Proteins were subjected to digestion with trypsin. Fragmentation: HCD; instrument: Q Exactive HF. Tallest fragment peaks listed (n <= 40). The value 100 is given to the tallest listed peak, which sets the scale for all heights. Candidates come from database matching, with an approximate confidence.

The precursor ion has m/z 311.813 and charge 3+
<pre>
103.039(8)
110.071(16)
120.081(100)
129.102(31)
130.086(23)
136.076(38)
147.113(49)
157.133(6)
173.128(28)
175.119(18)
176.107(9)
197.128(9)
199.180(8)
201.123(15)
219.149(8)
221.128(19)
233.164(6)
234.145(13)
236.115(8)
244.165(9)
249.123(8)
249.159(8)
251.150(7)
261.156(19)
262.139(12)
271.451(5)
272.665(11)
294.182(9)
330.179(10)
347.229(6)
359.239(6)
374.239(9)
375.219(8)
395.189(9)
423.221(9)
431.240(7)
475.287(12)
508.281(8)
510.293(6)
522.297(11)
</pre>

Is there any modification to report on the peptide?
Yep: carbamidomethylation on C2.

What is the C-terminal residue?
Residue: lysine (K).

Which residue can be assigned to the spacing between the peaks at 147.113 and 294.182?
For a gap of 147.069, the match is phenylalanine (F), with residue mass 147.068.

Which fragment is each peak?
147.113 y1+, 294.182 y2+, 431.240 y3+, 272.665 y4++, 330.179 y5++, 129.102 y1-H2O+, 130.086 y1-NH3+, 110.071 immonium H, 120.081 immonium F

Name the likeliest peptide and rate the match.
NC[Carbamidomethyl]DLHFK
Confidence in the match: 99%
Could also be: n/a

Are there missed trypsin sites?
Missed cleavages: none.

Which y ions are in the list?
y1, y2, y3, y4 and y5.

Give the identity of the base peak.
The ion immonium F gives the peak at m/z 120.081; it corresponds to the immonium ion of phenylalanine.